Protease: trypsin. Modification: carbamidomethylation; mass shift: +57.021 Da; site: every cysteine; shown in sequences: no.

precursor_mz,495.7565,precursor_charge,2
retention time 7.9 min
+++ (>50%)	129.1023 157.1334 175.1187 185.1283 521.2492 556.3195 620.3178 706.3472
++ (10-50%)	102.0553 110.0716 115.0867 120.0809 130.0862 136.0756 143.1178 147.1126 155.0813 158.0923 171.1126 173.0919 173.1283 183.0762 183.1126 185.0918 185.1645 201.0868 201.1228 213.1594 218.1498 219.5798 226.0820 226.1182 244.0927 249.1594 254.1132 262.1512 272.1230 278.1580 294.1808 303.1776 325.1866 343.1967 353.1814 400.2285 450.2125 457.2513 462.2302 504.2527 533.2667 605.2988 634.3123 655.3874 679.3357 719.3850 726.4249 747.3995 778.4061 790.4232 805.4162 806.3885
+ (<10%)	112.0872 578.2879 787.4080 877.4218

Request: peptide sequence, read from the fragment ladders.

Precursor at m/z 495.7565 and 2+, hence neutral mass 989.498 Da.

Reading from the C-terminal end, the y series starts at water plus a proton (19.018):
y1 175.1187: +156.1009 = R
y ion 303.1776: +128.0589 = tentatively Q, or A + G, order unknown
y ion 450.2125: +147.0349 = M(+15.99)
y ion 521.2492: +71.0367 = A
y ion 620.3178: +99.0686 = V
y ion 719.3850: +99.0672 = V
y ion 790.4232: +71.0382 = A
From the final y ion to the whole peptide (MH+): 200.08 = tentatively A + E, order unknown

The b series is read from the N-terminus and starts from a proton (1.007):
b2 201.0868: +200.0795 = tentatively A + E, order unknown
b3 272.1230: +71.0362 = A

Combined: [gap 200.0795]AVVAM(+15.99)[gap 128.0589]R. These steps give only the mass of each gap.

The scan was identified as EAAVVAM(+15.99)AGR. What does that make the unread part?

Gap 200.0795 -> EA (200.080)
Gap 128.0589 -> AG (128.059)
Total: 989.496 Da calculated, 989.498 Da from the precursor.

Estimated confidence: confident, 99%
What each peak is:
m/z 102.0553: a1
m/z 112.0872: immonium R-17
m/z 158.0923: y1-17
m/z 173.0919: a2
m/z 175.1187: y1
m/z 183.0762: b2-18
m/z 201.0868: b2
m/z 254.1132: b3-18
m/z 272.1230: b3
m/z 303.1776: y3
m/z 353.1814: b4-18
m/z 450.2125: y4
m/z 457.2513: y5-64
m/z 521.2492: y5
m/z 556.3195: y6-64
m/z 620.3178: y6
m/z 655.3874: y7-64
m/z 719.3850: y7
m/z 726.4249: y8-64
m/z 790.4232: y8